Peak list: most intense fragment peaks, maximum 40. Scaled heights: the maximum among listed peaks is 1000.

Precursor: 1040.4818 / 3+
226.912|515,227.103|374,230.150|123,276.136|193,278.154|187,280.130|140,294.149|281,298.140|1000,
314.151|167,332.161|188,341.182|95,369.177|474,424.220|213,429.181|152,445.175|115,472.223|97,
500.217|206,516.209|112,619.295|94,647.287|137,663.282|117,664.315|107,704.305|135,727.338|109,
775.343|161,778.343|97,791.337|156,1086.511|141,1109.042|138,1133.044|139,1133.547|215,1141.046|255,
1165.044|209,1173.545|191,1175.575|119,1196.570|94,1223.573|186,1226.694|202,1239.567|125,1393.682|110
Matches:
1. APEAM[Oxidation]FQPSFLGM[Oxidation]ESAGIHETTYNSIMK | high
Modifications: oxidation on M5 and oxidation on M13; Theoretical neutral mass: 3118.4086 Da; Intensity explained: 49%; Cleavages seen: 9 of 27; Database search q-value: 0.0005; Protein: Actin (Q9NC39); Measured neutral mass: 3118.424 Da; Order not shown by the fragments: A1-E3, P8-A16, G17-I18, E20-I26, M27-K28
What each peak is: 278.15 -> y2; 280.13 -> b3-H2O; 298.14 -> b3; 314.15 -> int. PSF-H2O; 332.16 -> int. PSF; 341.18 -> a4; 369.18 -> b4; 445.18 -> int. PEAM[Oxidation]; 516.21 -> b5; 663.28 -> b6; 727.34 -> b7-CH4SO; 791.34 -> b7; 1086.51 -> y9; 1133.04 -> y21-CH4SO++; 1133.55 -> y21-CH4SO++ 13C; 1165.04 -> y21++; 1223.57 -> y10; 1393.68 -> y12

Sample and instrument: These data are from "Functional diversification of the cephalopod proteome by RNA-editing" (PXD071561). The sample derives from Doryteuthis pealeii. Protease used: trypsin. Fragment spectra were generated by HCD and measured on Orbitrap Exploris 480.